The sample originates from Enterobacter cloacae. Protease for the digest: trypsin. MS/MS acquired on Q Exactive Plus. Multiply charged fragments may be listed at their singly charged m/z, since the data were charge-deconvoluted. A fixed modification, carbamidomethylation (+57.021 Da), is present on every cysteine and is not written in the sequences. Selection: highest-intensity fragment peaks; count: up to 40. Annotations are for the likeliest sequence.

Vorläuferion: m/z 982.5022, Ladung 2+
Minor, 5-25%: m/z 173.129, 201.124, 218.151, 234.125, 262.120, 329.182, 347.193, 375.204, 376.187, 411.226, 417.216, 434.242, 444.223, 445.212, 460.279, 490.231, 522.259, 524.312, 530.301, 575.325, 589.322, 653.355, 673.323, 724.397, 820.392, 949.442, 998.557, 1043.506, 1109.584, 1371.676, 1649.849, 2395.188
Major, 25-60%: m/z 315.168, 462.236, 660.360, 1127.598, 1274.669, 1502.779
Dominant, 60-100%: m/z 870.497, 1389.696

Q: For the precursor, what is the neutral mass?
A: Subtract 1.00728 from the m/z and multiply the result by 2: 1962.990 Da.

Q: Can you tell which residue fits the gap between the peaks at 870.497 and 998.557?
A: Gap 128.060: glutamine (Q), residue mass 128.059.

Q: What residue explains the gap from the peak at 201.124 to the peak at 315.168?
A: Spacing 114.044 -> asparagine (N), residue mass 114.043.

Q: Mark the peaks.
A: 218.151 = y(2) +AK | 347.193 = y(3) +E | 460.279 = y(4) +L | 589.322 = y(5) +E | 660.360 = y(6) +A | 870.497 = y(8) +PI | 998.557 = y(9) +Q | 1127.598 = y(10) +E | 1274.669 = y(11) +F | 1389.696 = y(12) +D | 1502.779 = y(13) +L | 1649.849 = y(14) +F | 201.124 = b(2) +SL | 315.168 = b(3) +N | 462.236 = b(4) +F | 575.325 = b(5) +L | 329.182 = y(3)-H2O | 1109.584 = y(10)-H2O | 1371.676 = y(12)-H2O | 444.223 = b(4)-H2O | 445.212 = b(4)-NH3 | 673.323 = b(6)-NH3 | 820.392 = b(7)-NH3 | 949.442 = b(8)-NH3 | 173.129 = a(2) | 434.242 = a(4) | 234.125 = int NF-CO | 262.120 = int NF | 375.204 = int LNF | 376.187 = int FLD | 411.226 = int PIAE | 490.231 = int NFLD | 524.312 = int PIAEL | 653.355 = int PIAELE

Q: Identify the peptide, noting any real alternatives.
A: SLNFLDFEQPIAELEAK
Confidence: almost certain